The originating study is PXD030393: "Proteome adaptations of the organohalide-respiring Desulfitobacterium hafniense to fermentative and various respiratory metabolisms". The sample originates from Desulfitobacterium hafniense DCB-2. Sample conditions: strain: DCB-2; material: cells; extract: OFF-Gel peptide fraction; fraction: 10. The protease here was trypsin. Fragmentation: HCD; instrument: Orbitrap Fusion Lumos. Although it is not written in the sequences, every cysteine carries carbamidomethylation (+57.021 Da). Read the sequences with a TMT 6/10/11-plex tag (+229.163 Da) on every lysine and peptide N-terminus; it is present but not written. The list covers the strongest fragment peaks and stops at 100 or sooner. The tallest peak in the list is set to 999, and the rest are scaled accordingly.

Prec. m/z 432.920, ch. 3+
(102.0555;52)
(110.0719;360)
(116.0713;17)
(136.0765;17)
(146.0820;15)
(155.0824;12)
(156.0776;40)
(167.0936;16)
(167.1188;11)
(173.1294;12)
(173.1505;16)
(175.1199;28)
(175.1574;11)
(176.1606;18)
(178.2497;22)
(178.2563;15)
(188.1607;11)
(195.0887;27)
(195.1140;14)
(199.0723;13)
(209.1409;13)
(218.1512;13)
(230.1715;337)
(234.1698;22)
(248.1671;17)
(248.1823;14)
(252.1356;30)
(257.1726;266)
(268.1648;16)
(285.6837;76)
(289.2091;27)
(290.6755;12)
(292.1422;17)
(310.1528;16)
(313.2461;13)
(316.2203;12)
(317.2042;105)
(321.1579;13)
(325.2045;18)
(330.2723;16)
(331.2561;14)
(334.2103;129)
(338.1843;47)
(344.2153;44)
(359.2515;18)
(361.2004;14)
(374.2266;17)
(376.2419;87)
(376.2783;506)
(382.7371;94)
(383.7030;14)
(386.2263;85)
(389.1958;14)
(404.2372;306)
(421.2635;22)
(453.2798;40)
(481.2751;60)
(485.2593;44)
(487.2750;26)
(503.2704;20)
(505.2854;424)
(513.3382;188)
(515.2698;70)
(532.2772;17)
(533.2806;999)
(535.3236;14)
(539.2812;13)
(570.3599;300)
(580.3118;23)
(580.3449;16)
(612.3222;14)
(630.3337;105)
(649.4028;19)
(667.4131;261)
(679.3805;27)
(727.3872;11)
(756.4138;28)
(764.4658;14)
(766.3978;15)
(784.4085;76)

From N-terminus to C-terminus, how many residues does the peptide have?
8 residues in total.

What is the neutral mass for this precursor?
1295.738 Da; that is (m/z − 1.00728) times 3.

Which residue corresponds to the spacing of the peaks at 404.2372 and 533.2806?
Peak-to-peak difference 129.0434; matches glutamate (E), residue mass 129.0426.

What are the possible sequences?
  SSEPPGHK | very high

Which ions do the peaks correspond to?
b3 (533.28); y1 (376.28); a3 (505.29); H immonium (110.07); intact tag (230.17); b2 (404.24); y3 (570.36); y2^2 (257.17); y4 (667.41); y2 (513.34); y4^2 (334.21); b1 (317.20); b4 (630.33); y5^2 (382.74); a2 (376.24); b2-H2O (386.23); y3^2 (285.68); b6 (784.41); b3-H2O (515.27); E immonium (102.06); PPG internal (252.14); a6 (756.41); GH internal (195.09); a1 (289.21); y4-H2O (649.40); y1-NH3 (359.25); y5-NH3^2 (374.23); PGH internal (292.14); GH-CO internal (167.09); b6-H2O (766.40); y5 (764.47); b4-H2O (612.32); PP internal (195.11); PPGH internal (389.20); PG internal (155.08); PP-CO internal (167.12); b5 (727.39)

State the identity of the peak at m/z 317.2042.
m/z 317.2042 is b1: the first residue (S), charge 1+.

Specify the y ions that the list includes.
y1, y2, y3, y4 and y5.

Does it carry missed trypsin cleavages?
It has none.